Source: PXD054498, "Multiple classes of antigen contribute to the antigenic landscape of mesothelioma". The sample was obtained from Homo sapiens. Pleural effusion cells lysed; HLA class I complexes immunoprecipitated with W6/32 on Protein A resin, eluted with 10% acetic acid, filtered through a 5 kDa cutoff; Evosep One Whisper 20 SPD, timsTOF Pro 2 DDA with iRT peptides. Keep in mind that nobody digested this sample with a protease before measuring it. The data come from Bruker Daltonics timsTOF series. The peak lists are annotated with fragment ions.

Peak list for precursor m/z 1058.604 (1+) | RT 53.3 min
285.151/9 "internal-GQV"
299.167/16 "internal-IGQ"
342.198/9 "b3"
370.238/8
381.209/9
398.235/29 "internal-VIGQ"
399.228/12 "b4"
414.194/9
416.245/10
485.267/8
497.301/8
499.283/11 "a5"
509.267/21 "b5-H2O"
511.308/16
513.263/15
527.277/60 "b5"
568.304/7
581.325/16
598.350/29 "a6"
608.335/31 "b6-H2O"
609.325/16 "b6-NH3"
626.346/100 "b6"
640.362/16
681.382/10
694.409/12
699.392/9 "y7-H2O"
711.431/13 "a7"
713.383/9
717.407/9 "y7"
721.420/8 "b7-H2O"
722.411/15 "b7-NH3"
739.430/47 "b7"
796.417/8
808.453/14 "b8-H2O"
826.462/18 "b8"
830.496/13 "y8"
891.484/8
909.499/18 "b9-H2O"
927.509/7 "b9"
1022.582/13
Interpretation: EVIGQVLSTL, 0.99
Modifications: none | Chemical formula: C47H83N11O16 | Theoretical neutral mass: 1057.6019 Da | Intensity explained: 74% | Bonds covered: 8 of 9 | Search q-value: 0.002 | From protein: V-type proton ATPase subunit S1 (ATP6AP1, Q15904) | Location: 201-210 | Organism: Homo sapiens | Order taken from the database: E1-V2